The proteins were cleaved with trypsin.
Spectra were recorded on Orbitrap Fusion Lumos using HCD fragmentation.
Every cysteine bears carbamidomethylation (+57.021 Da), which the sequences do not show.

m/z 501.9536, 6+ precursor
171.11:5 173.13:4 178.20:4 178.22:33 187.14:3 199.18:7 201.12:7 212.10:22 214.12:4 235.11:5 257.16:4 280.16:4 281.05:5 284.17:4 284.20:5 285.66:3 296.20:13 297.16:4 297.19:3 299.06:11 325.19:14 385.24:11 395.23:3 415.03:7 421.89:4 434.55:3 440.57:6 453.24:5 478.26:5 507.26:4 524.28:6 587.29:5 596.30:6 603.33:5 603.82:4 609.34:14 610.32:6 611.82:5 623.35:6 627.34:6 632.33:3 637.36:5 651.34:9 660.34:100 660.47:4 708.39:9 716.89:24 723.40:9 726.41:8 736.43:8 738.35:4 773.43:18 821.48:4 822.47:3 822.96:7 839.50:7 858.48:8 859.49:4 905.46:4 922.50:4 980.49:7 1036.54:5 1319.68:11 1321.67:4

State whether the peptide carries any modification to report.
Yes. Modification(s): a diglycine remnant of ubiquitin on K19 and a diglycine remnant of ubiquitin on K20.

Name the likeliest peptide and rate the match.
VTIAQGGVLPNIQAVLLPK(+114.04)K(+114.04)TESHHK
Confidence: probable

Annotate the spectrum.
171.11: internal-AV
173.13: a2
201.12: b2
212.10: internal-PN
214.12: internal-GGV
284.17: y2
296.20: b3-H2O
325.19: internal-LPN
385.24: b4
440.57: y9(3+)
453.24: internal-PNIQ
478.26: y10(3+)
524.28: internal-PNIQA
609.34: b7-H2O
610.32: b7-NH3
611.82: y8(2+)
623.35: internal-PNIQAV
627.34: b7
651.34: y9-H2O(2+)
660.34: y9(2+)
708.39: b8-H2O
716.89: y10(2+)
723.40: y17(3+)
726.41: b8
738.35: y6
773.43: y11(2+)
821.48: b9-H2O
822.47: b9-NH3
822.96: y12(2+)
839.50: b9
858.48: y13(2+)
922.50: y14(2+)
980.49: y7
1319.68: y9

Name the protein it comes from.
Histone H2A type 1-B/E (H2AC4, P04908), residues 101 to 126 (other genes whose proteins hold it: 7).